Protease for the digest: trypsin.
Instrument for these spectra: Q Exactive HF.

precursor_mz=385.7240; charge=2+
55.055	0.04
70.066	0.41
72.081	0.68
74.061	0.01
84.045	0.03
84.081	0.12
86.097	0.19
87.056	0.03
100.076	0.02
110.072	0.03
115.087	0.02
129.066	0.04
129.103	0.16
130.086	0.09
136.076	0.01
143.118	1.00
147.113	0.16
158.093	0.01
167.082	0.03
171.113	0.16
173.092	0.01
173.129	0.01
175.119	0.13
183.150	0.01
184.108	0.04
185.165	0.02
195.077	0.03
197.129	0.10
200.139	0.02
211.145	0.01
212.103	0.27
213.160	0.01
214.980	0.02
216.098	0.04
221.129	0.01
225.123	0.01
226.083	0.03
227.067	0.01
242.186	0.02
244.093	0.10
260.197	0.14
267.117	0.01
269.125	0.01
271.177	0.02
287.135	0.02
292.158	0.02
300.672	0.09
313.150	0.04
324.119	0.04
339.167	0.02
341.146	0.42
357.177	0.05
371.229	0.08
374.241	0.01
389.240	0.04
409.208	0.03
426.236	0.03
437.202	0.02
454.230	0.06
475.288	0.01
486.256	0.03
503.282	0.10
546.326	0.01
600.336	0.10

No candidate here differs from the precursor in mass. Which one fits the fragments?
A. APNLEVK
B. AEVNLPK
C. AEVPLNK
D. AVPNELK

Result: D, AVPNELK. The b and y ion matches total 1 for A, 1 for B, 2 for C and 7 for D.

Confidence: 95%
Fragment ions: 147.113 y1 | 260.197 y2 | 389.240 y3 | 503.282 y4 | 600.336 y5 | 300.672 y5++ | 171.113 b2 | 129.103 y1-H2O | 130.086 y1-NH3 | 242.186 y2-H2O | 371.229 y3-H2O | 486.256 y4-NH3 | 292.158 y5-NH3++ | 143.118 a2 | 184.108 int(PN-CO) | 197.129 int(VP) | 212.103 int(PN) | 216.098 int(NE-CO) | 226.083 int(NE-H2O) | 244.093 int(NE) | 339.167 int(NEL-H2O) | 341.146 int(PNE) | 357.177 int(NEL) | 454.230 int(PNEL) | 70.066 immonium P | 72.081 immonium V | 84.045 immonium E-H2O | 84.081 immonium K-NH3 | 86.097 immonium L/I | 87.056 immonium N